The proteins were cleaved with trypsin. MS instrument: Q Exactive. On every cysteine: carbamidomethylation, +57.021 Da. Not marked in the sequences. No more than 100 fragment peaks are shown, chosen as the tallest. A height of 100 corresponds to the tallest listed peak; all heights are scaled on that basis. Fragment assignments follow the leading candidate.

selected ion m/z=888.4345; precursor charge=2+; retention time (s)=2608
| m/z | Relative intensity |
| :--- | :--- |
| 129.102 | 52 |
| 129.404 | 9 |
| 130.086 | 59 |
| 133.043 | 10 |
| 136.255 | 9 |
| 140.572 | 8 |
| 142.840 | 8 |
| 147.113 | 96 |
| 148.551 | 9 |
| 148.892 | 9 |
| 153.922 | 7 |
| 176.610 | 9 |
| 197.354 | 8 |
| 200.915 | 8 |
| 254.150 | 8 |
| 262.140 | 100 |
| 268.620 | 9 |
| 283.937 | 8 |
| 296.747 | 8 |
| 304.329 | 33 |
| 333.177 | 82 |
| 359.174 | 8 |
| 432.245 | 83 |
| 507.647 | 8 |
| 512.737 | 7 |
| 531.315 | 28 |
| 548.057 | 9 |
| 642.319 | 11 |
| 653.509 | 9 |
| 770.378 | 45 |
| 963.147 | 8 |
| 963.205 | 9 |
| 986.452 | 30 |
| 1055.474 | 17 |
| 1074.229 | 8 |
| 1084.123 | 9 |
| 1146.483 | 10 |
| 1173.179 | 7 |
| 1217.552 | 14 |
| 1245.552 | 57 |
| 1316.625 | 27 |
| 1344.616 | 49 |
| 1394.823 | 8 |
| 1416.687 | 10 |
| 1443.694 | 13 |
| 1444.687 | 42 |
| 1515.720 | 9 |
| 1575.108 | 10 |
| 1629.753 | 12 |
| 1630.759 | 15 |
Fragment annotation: [(129.102, "y1-H2O"), (130.086, "y1-NH3"), (133.043, "imm(C(cam))"), (147.113, "y1"), (262.140, "y2"), (333.177, "y3"), (359.174, "int. CVV"), (432.245, "y4"), (531.315, "y5"), (642.319, "b5"), (770.378, "b6"), (986.452, "b8"), (1146.483, "b9"), (1217.552, "a10"), (1245.552, "b10"), (1316.625, "a11"), (1344.616, "b11"), (1443.694, "b12"), (1629.753, "b14"), (1630.759, "b14 M+1")]
Best match: RNEELQSECVVVADK (high)
Modifications: only the fixed ones
Calculated mass: 1774.8520 Da
Precursor error: +1.4 ppm
Neutral mass: 1774.854 Da